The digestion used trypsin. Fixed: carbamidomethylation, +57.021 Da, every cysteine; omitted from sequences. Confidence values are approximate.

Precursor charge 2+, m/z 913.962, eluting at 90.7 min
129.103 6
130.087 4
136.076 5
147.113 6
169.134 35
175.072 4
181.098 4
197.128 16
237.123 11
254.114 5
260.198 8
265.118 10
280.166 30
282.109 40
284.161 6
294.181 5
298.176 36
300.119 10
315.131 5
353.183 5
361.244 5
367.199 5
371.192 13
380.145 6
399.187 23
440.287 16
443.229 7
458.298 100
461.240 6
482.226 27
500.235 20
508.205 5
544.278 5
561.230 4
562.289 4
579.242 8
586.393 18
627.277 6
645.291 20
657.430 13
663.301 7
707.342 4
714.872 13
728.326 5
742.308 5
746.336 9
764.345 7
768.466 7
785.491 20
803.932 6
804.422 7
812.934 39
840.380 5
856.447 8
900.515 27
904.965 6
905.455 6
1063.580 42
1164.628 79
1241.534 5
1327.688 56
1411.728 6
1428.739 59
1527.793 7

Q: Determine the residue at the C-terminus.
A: K, that is, lysine.

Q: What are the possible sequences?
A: DSPVTYTYDQAKPTIK
Probability: 99%
Alternatives: none

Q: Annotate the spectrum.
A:
147.113: y1
260.198: y2
361.244: y3
458.298: y4
586.393: y5
657.430: y6
785.491: y7
900.515: y8
1063.580: y9
1164.628: y10
1327.688: y11
1428.739: y12
714.872: y12++
812.934: y14++
856.447: y15++
300.119: b3
399.187: b4
500.235: b5
663.301: b6
764.345: b7
1241.534: b11
129.103: y1-H2O
130.087: y1-NH3
440.287: y4-H2O
768.466: y7-NH3
803.932: y14-H2O++
804.422: y14-NH3++
282.109: b3-H2O
482.226: b5-H2O
645.291: b6-H2O
746.336: b7-H2O
175.072: a2
371.192: a4
904.965: parent-H2O++
905.455: parent-NH3++
169.134: int. PV-CO
197.128: int. PV
237.123: int. TY-CO
265.118: int. TY
280.166: int. PVT-H2O
284.161: int. SPV
298.176: int. PVT
315.131: int. DQA
380.145: int. TYD
443.229: int. DQAK
461.240: int. PVTY
508.205: int. TYDQ
562.289: int. PVTYT
136.076: Y immonium

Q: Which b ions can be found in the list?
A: b3, b4, b5, b6, b7 and b11.

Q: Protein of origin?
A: Peptidylprolyl isomerase CBF2 (cbf2, A0A1Q2RQU5, Helicobacter pylori), residues 255 to 270 (shared; other genes: 3).

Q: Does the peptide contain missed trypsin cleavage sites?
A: The peptide contains none.